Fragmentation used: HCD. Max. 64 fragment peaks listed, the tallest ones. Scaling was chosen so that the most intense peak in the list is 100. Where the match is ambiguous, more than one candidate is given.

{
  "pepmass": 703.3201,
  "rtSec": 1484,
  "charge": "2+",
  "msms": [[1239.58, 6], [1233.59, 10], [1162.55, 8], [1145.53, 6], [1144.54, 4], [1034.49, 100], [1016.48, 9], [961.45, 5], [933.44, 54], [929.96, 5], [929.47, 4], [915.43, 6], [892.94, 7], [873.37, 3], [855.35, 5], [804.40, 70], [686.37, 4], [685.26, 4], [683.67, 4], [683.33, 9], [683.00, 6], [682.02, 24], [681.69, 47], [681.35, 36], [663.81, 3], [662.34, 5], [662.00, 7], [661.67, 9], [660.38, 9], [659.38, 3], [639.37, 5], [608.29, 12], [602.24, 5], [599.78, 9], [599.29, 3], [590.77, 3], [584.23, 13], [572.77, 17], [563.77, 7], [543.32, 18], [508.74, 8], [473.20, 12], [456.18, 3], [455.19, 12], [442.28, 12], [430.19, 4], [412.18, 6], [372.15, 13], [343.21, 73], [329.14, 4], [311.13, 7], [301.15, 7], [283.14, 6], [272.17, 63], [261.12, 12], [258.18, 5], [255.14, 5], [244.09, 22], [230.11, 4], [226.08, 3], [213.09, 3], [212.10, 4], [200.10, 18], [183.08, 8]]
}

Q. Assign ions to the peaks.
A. 272.17 y2 +PR, 343.21 y3 +A, 442.28 y4 +V, 543.32 y5 +T, 804.40 y7 +TC[Carbamidomethyl], 933.44 y8 +E, 1034.49 y9 +T, 1162.55 y10 +Q, 1233.59 y11 +A, 244.09 b2 +[Carbamyl]-EA, 372.15 b3 +Q, 473.20 b4 +T, 602.24 b5 +E, 255.14 y2-NH3, 915.43 y8-H2O, 1016.48 y9-H2O, 508.74 y9-H2O^2, 1144.54 y10-H2O, 1145.53 y10-NH3, 572.77 y10-H2O^2, 608.29 y11-H2O^2, 226.08 b2-H2O, 455.19 b4-H2O, 584.23 b5-H2O, 200.10 AQ internal, 212.10 QT-H2O internal, 230.11 QT internal, 283.14 AQT-H2O internal, 301.15 AQT internal, 430.19 AQTE internal

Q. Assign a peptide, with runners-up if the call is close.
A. [Carbamyl]-EAQTETC[Carbamidomethyl]TVAPR
Assignment confidence: 0.99

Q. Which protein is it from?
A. Trefoil factor 1 (TFF1, P04155), residues 25 to 36.

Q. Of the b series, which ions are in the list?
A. b2, b3, b4 and b5.

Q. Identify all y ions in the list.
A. y2, y3, y4, y5, y7, y8, y9, y10 and y11.